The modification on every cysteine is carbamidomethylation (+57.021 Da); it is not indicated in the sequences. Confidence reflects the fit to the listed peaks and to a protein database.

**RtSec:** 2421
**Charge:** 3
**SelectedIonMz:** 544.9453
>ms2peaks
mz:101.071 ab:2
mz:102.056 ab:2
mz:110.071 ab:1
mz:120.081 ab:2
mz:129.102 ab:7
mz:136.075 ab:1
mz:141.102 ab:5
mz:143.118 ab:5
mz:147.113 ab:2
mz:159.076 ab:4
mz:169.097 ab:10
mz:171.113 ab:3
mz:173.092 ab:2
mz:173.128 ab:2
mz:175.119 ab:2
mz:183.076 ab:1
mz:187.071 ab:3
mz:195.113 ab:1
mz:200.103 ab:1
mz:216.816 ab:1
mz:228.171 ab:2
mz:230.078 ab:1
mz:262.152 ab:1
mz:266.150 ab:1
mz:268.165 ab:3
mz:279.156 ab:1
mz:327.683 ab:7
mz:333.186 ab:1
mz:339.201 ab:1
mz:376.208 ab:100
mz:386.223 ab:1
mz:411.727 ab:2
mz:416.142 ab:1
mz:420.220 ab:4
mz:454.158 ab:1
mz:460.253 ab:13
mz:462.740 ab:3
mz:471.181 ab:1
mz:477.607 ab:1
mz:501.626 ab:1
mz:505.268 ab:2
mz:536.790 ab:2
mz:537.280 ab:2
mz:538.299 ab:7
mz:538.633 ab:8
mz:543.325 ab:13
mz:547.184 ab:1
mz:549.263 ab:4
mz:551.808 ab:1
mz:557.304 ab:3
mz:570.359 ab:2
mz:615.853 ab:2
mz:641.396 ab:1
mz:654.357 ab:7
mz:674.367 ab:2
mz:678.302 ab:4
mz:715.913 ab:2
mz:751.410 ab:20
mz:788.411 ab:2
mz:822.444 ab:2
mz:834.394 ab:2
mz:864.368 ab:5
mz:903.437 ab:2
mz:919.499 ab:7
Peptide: GKLATVAQGEEESASR
Confidence in the match: 90%
Other possibilities: -
Error: +1.6 ppm | Backbone bonds with an ion: 10 of 15 | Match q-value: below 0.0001 | Protein: GRIP and coiled-coil domain-containing protein 2 (Gcc2, Q8CHG3) | Location: 1650-1665 | Species: Mus musculus | Neutral mass: 1631.814 Da | Order not fixed by the main ion series: K2-V6, G9-E10
What each peak is: 101.071 immonium Q, 102.056 immonium E, 141.102 b3-H2O++, 169.097 b2-NH3, 175.119 y1, 262.152 y2, 333.186 y3, 420.220 y4, 549.263 y5, 570.359 b6, 641.396 b7, 678.302 y6, 788.411 y15++, 864.368 y8

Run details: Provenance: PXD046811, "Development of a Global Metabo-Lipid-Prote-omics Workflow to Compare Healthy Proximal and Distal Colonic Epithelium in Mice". Species of origin: Mus musculus. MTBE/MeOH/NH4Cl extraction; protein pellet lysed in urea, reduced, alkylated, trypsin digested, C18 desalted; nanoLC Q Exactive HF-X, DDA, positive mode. Experimental condition: genotype: wild type; health: healthy. Peptides were produced with trypsin as the protease. Setup: Q Exactive HF-X, HCD.